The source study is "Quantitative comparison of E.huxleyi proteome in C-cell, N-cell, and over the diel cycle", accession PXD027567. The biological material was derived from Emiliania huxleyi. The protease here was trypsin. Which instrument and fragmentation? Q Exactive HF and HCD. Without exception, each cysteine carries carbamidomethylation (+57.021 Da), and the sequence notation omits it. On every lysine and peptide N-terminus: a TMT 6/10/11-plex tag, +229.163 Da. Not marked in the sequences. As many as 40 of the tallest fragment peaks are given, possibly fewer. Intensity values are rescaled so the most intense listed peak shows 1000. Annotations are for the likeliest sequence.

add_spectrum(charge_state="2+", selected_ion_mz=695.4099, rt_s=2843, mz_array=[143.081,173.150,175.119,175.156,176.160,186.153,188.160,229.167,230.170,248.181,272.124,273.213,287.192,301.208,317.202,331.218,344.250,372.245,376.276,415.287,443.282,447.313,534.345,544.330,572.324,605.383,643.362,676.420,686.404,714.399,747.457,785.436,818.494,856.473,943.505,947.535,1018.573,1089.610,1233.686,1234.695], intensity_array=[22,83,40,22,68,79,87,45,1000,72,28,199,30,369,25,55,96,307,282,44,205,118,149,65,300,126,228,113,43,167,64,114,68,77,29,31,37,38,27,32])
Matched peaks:
y1 +K	376.276
y2 +A	447.313
y3 +S	534.345
y4 +A	605.383
y5 +A	676.420
y6 +A	747.457
y7 +A	818.494
y8 +E	947.535
y9 +A	1018.573
y10 +A	1089.610
b1 +A	301.208
b2 +A	372.245
b3 +A	443.282
b4 +E	572.324
b5 +A	643.362
b6 +A	714.399
b7 +A	785.436
b8 +A	856.473
b9 +S	943.505
a1	273.213
a2	344.250
a3	415.287
a4	544.330
precursor-H2O(2+)	686.404
internal-AA	143.081
internal-AAE	272.124
tag ion	230.170
Top candidate: AAAEAAAASAK
Est. probability: 0.99
Explained intensity: 87%
Backbone bonds with an ion: 10 of 10
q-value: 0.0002
Residues the ladder does not order: none